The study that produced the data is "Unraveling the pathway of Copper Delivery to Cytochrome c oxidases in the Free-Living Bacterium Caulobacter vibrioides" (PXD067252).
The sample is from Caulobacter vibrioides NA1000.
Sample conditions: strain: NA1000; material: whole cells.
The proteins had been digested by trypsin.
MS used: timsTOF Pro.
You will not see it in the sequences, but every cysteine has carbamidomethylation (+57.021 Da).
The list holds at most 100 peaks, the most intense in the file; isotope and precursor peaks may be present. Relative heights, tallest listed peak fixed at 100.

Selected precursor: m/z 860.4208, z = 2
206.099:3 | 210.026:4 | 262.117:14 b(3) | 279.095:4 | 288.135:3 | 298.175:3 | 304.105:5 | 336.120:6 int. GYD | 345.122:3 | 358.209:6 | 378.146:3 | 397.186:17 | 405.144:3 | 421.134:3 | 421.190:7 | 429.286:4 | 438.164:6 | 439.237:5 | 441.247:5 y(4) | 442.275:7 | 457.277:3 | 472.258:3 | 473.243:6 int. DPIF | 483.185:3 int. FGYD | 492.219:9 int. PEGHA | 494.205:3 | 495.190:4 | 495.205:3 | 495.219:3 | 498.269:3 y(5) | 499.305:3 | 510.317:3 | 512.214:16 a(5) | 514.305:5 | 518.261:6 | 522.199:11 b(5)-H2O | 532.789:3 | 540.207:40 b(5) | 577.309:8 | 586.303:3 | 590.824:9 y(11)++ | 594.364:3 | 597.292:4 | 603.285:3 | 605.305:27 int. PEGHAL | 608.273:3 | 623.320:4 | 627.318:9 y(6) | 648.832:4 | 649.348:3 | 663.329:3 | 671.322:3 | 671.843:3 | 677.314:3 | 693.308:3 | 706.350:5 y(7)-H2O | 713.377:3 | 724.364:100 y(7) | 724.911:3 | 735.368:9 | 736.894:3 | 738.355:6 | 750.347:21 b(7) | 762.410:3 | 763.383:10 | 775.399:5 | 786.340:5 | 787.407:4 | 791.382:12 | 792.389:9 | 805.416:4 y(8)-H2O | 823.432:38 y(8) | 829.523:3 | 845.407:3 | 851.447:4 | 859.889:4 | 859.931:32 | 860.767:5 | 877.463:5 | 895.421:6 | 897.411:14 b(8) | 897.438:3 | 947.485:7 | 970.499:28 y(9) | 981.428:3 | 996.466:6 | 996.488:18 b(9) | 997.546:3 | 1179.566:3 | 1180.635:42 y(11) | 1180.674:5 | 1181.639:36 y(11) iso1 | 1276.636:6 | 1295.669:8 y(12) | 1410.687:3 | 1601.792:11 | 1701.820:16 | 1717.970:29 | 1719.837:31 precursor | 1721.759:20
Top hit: GFGYDPIFVPEGHALT, probability 0.99
Mods: none; Precursor error: -2.0 ppm; Matched intensity: 54%; Bond coverage: 9 of 15; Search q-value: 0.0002; Protein match: dITP/XTP pyrophosphatase (CC_0146, Q9ABS4); Location: 151-166; Organism: Caulobacter vibrioides; Neutral mass: 1718.827 Da; Order taken from the database: G1-G3, P6-I7, H13-T16